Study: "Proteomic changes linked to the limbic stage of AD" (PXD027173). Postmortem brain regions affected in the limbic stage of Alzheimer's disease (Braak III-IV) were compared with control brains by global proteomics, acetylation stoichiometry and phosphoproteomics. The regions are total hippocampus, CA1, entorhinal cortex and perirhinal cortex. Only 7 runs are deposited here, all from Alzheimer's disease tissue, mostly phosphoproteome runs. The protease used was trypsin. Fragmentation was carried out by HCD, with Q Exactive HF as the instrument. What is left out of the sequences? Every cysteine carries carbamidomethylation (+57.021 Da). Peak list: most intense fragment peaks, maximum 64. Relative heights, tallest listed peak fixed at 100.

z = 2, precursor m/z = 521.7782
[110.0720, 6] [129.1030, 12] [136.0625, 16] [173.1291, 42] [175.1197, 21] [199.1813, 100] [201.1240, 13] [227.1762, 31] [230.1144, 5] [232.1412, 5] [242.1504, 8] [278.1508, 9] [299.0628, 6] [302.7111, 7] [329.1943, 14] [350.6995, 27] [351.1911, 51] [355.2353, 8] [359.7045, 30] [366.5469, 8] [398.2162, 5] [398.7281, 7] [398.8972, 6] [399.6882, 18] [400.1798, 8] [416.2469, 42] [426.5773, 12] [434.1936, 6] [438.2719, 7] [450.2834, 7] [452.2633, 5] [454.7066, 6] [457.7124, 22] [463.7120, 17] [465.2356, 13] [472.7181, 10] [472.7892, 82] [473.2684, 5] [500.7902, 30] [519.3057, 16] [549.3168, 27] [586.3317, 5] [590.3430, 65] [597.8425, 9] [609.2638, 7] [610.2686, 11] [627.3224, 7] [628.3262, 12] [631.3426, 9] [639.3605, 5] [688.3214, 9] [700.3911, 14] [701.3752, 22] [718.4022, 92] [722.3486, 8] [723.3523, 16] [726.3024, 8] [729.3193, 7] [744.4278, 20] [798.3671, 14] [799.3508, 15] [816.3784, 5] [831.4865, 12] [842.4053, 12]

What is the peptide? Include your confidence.
LLQAS[Phospho]FKR
P(correct): 0.99

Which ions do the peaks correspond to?
m/z 175.1197: y1
m/z 199.1813: a2
m/z 227.1762: b2
m/z 242.1504: internal LQ
m/z 355.2353: b3
m/z 359.7045: y6-H3PO4 2+
m/z 399.6882: y6-H2O 2+
m/z 400.1798: y6-NH3 2+
m/z 416.2469: y7-H3PO4 2+
m/z 450.2834: y3
m/z 465.2356: y7 2+
m/z 472.7892: prec-H3PO4 2+
m/z 519.3057: y4-H3PO4
m/z 590.3430: y5-H3PO4
m/z 688.3214: y5
m/z 718.4022: y6-H3PO4
m/z 798.3671: y6-H2O
m/z 799.3508: y6-NH3
m/z 816.3784: y6
m/z 831.4865: y7-H3PO4